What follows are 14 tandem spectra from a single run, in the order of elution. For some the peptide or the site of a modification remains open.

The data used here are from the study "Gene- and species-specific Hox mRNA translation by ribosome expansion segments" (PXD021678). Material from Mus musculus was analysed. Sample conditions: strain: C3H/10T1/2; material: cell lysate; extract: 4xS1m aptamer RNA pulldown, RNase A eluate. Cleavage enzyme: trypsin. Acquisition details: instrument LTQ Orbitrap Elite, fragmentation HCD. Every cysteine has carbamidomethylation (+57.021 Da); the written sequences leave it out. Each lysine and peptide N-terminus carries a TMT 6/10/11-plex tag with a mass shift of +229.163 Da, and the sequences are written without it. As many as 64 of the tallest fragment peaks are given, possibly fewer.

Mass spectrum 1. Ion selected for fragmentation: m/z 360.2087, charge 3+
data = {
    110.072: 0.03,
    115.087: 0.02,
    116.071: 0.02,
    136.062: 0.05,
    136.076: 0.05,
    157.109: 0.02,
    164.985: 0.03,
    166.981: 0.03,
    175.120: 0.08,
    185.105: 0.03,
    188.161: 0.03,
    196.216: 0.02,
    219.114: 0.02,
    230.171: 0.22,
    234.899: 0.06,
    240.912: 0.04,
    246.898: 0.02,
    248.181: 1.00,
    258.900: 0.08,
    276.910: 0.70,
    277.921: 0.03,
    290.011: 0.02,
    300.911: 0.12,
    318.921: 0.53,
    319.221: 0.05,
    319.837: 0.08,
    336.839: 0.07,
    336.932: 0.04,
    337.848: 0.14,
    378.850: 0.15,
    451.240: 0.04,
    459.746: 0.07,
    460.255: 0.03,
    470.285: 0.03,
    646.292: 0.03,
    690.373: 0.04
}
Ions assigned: nothing assigned
Ranking: unidentified

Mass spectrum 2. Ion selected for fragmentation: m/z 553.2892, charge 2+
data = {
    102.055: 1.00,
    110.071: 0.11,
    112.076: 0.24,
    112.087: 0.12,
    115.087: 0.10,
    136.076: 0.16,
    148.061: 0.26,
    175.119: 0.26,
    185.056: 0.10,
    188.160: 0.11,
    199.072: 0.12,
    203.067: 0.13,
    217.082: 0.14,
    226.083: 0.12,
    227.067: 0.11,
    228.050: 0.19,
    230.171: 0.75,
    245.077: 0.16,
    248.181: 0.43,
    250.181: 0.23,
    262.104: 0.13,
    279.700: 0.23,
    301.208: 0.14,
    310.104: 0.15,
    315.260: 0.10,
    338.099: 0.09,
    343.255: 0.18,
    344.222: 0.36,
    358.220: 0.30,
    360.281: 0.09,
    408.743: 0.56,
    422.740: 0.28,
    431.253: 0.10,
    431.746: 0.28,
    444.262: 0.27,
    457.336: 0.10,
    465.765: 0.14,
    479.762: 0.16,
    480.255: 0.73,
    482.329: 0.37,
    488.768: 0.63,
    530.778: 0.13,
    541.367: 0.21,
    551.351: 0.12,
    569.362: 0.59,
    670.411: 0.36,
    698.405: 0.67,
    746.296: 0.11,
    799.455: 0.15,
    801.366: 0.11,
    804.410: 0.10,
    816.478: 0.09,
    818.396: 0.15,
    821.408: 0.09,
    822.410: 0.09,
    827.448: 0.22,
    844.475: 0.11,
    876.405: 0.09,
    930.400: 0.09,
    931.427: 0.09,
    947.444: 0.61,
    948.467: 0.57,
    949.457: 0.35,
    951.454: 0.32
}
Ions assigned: 148.061 = y1 +E; 262.104 = y2 +N; 343.255 = b1 +L; 358.220 = b4++ +RSE; 844.475 = b5 +E; 422.740 = b5++; 479.762 = b6++ +N; 245.077 = y2-NH3; 746.296 = y6-NH3; 482.329 = b2-NH3; 569.362 = b3-NH3; 698.405 = b4-NH3; 827.448 = b5-NH3; 315.260 = a1; 816.478 = a5; 102.055 = imm(E); 112.087 = imm(R-NH3); 230.171 = intact tag
Ranking:
* LRSEENE [25%]

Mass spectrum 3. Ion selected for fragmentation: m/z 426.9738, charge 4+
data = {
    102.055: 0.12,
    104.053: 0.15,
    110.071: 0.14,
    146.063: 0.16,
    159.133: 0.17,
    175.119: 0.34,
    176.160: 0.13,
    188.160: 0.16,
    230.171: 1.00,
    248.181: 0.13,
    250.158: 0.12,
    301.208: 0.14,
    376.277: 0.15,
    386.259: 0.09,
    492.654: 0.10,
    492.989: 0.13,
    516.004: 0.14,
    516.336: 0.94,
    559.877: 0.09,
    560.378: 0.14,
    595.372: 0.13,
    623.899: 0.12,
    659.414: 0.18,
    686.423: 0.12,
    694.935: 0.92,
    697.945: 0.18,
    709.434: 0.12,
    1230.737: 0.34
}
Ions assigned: nothing assigned
Ranking: unknown

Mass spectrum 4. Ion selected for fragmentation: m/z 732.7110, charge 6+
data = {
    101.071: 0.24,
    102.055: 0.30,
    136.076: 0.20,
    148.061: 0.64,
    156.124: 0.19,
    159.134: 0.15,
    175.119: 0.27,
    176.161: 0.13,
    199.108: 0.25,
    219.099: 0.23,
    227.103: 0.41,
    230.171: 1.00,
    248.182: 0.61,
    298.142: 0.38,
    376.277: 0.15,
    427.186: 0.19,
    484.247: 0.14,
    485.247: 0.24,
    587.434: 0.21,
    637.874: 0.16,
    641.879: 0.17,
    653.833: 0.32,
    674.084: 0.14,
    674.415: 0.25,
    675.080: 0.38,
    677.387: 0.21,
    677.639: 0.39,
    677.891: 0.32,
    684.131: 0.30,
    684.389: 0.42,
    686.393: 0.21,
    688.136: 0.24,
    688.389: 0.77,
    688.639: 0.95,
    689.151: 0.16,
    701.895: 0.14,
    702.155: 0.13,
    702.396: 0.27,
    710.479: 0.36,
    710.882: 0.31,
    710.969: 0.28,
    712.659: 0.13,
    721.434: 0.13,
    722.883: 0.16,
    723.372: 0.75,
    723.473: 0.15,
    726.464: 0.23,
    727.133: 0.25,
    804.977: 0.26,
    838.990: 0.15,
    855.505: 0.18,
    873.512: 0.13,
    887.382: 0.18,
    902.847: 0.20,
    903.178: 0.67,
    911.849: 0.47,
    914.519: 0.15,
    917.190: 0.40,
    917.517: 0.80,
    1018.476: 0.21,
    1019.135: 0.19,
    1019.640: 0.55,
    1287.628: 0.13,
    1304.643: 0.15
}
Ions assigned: nothing assigned
Ranking: none found

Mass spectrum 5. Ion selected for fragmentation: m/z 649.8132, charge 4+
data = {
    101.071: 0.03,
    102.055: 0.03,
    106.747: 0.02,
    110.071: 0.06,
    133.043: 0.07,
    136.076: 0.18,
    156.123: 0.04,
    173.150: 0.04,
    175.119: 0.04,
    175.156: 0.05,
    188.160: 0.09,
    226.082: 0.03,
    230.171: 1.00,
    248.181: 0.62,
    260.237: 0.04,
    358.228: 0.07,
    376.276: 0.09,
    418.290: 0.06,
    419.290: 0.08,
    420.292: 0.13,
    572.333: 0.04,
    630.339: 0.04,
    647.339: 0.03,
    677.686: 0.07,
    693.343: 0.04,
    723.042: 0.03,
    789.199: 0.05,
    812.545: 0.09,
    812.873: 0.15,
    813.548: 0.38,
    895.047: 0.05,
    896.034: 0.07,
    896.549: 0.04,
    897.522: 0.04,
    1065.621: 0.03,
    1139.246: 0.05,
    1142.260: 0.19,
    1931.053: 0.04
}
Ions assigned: nothing assigned
Ranking: no peptide assigned

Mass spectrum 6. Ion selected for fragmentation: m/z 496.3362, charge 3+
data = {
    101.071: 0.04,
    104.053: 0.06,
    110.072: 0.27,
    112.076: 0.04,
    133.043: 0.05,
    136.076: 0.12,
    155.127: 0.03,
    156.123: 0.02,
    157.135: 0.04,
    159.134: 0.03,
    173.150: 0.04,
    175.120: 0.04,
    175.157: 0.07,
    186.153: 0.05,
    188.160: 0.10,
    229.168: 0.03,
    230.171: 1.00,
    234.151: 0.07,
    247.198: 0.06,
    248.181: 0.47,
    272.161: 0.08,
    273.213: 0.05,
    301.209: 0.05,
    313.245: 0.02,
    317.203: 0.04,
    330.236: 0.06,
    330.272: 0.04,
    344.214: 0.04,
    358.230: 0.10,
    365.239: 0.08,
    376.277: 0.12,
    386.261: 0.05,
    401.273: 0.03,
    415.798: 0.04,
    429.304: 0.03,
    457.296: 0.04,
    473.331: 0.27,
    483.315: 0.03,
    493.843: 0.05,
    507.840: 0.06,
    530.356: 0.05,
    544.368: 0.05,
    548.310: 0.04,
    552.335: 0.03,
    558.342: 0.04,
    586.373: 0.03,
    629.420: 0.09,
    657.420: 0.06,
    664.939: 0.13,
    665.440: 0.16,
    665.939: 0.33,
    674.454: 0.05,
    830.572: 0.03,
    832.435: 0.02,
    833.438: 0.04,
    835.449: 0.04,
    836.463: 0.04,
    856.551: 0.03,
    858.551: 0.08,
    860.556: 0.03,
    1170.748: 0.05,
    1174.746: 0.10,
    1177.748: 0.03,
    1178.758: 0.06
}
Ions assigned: 376.277 = y1 +K; 473.331 = y2 +P; 415.798 = y3++ +K; 317.203 = b1 +S; 657.420 = b4 +LLN; 507.840 = b5++ +K; 629.420 = a4; 230.171 = intact tag
Ranking:
* SLLNKPK [60%]

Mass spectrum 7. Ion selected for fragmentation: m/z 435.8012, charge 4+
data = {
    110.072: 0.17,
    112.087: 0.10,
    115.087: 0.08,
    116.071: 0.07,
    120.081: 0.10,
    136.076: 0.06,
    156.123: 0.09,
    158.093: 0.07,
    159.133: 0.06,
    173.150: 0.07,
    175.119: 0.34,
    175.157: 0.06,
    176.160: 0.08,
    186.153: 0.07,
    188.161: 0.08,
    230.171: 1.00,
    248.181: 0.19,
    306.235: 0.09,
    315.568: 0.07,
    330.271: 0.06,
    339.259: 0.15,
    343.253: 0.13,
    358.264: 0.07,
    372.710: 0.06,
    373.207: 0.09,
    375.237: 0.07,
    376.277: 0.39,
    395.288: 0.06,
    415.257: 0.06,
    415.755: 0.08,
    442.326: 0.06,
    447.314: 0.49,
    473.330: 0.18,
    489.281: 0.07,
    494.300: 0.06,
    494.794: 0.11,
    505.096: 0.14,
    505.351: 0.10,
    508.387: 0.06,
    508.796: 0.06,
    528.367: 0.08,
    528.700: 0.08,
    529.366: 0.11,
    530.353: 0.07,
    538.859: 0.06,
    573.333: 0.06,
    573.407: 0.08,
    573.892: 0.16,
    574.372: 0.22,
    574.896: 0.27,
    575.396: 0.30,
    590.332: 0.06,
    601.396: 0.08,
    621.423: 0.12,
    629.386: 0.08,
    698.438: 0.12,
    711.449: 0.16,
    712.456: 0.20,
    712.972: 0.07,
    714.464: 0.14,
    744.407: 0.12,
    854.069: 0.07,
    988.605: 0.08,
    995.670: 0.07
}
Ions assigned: nothing assigned
Ranking: none found

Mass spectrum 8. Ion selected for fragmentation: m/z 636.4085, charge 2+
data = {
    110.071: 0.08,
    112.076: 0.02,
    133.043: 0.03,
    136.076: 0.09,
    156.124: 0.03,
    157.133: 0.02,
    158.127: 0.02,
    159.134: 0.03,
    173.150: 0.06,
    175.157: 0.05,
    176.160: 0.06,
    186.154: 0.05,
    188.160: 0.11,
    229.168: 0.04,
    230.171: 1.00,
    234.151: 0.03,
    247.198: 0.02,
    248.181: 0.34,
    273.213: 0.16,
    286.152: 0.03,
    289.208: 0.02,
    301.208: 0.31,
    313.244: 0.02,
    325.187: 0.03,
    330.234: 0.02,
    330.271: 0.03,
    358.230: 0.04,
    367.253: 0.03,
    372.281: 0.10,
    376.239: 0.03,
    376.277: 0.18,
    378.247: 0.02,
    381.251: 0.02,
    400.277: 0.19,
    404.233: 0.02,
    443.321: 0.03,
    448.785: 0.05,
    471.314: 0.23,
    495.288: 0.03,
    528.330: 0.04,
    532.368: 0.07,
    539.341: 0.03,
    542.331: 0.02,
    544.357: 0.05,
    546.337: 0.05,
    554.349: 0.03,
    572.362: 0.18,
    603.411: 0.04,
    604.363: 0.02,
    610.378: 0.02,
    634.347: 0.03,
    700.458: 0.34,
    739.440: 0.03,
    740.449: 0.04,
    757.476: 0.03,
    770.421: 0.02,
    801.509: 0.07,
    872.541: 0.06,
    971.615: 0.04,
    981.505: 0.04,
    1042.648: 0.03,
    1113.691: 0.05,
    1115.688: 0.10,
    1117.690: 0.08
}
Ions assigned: 376.277 = y1 +K; 700.458 = y4 +PVQ; 801.509 = y5 +T; 872.541 = y6 +A; 400.277 = b2 +IG; 471.314 = b3 +A; 572.362 = b4 +T; 554.349 = b4-H2O; 372.281 = a2; 443.321 = a3; 325.187 = PVQ internal; 230.171 = intact tag
Ranking:
* IGATPVQK [75%]

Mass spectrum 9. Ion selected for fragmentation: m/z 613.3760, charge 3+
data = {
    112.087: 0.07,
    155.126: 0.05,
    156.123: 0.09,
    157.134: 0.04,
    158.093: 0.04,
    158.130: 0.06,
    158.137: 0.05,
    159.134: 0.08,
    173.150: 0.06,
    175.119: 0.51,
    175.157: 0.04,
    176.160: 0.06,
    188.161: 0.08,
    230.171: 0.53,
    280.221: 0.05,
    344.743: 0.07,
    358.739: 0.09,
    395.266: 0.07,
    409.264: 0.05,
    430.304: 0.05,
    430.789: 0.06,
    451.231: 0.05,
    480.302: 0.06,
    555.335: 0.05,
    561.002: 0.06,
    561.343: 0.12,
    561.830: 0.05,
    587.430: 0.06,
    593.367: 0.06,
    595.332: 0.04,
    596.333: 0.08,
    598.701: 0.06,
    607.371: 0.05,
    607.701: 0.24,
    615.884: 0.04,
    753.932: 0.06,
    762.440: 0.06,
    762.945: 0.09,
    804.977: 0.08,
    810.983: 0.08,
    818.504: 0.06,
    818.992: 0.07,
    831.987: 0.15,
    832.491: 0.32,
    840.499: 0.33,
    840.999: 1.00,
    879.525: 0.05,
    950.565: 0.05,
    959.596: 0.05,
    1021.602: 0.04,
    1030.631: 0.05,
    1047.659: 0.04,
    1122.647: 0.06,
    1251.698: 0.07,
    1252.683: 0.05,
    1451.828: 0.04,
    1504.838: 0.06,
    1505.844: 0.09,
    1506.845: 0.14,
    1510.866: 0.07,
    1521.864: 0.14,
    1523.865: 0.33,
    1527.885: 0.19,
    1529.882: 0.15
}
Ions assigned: nothing assigned
Ranking: unidentified

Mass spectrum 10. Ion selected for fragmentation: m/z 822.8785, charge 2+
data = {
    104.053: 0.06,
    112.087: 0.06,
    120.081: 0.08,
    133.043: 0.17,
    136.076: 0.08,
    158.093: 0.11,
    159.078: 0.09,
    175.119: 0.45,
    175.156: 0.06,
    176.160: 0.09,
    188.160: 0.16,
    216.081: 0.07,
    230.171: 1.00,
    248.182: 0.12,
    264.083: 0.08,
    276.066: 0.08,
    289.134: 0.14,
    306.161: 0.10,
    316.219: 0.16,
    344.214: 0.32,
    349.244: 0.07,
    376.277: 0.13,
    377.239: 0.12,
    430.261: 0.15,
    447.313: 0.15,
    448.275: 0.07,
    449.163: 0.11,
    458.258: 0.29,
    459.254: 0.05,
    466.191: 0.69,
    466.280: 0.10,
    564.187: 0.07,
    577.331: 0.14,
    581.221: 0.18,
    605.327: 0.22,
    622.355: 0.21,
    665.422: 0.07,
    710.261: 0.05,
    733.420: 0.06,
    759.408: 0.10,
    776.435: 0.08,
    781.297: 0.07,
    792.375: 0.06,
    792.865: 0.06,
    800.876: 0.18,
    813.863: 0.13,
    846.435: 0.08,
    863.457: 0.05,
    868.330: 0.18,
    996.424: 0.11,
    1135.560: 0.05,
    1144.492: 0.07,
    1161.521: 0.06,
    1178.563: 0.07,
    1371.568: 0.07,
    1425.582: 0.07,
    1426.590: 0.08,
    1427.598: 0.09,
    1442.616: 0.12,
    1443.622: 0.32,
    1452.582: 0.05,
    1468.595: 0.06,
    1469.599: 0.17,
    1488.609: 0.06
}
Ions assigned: nothing assigned
Ranking: no peptide assigned

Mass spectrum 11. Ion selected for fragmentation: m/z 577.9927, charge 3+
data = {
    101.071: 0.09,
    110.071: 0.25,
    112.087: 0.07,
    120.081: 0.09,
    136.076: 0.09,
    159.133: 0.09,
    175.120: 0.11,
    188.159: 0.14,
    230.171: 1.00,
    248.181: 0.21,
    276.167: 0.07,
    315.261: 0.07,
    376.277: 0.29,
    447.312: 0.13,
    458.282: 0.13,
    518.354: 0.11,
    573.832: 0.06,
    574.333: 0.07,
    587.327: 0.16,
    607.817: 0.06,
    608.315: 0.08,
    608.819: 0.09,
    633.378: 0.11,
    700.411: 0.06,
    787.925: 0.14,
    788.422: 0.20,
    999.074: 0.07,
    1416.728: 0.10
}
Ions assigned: 376.277 = y1 +K; 447.312 = y2 +A; 518.354 = y3 +A; 633.378 = y4 +D; 458.282 = b2 +LD; 587.327 = b3 +E; 700.411 = b4 +L; 607.817 = b8++; 315.261 = a1; 101.071 = imm(Q); 112.087 = imm(R-NH3); 230.171 = intact tag; 608.315 = b8++ 13C; 608.819 = b8++ 13C2
Ranking:
* LDELRDQDAAK [95%]
Share of listed intensity explained: 59%; Bond coverage: 7 of 10

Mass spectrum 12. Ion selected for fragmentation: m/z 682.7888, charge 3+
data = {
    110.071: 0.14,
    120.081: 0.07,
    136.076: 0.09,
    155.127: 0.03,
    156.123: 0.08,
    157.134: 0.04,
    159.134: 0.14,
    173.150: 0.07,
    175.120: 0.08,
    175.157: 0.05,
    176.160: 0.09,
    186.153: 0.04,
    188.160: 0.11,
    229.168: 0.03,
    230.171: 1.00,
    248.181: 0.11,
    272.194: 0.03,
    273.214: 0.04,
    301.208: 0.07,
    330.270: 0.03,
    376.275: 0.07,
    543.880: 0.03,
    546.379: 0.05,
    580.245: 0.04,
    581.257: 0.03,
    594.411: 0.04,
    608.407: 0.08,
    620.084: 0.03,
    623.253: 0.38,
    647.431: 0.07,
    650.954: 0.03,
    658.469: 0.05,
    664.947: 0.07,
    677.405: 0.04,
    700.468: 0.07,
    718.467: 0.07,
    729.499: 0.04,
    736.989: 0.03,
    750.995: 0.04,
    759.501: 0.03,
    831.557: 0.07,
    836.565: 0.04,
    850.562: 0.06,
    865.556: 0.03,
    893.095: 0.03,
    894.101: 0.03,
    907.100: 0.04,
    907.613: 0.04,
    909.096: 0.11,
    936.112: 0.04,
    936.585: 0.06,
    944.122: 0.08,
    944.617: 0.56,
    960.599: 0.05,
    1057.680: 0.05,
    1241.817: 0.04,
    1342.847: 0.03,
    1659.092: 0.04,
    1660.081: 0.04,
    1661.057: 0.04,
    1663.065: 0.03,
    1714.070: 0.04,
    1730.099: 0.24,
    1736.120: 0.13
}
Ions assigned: 376.275 = y1 +K; 546.379 = y3 +GI; 831.557 = y6 +TAI; 301.208 = b1 +A; 608.407 = b5++; 750.995 = b8++ +TAI; 273.214 = a1; 230.171 = intact tag
Ranking:
* AEAKKTAIGIK [40%]

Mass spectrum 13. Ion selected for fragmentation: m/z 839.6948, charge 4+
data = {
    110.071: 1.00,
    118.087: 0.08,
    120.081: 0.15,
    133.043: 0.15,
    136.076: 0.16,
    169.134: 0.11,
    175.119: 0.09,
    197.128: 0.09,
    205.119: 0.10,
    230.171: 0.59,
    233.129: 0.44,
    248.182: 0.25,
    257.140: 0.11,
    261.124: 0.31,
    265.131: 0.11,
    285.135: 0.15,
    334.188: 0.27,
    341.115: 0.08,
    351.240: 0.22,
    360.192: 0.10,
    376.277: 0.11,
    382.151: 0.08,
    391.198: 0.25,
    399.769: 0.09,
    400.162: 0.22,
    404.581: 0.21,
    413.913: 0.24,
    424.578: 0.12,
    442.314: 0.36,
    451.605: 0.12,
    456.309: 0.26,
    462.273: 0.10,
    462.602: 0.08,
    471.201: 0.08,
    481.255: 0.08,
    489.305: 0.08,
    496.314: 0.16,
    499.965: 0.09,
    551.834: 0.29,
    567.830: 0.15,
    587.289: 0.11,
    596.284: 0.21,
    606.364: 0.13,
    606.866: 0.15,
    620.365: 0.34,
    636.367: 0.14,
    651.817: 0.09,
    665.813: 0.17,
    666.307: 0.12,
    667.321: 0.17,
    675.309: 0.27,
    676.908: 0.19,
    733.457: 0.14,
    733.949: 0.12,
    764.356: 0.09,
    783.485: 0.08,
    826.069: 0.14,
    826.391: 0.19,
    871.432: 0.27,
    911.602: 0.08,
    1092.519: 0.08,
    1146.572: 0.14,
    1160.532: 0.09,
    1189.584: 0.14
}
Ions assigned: nothing assigned
Ranking: no confident match

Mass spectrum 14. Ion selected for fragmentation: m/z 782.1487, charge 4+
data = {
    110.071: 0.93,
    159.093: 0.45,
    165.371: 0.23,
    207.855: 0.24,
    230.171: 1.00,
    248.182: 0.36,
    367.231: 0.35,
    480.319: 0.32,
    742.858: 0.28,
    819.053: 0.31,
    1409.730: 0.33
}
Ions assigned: nothing assigned
Ranking: unknown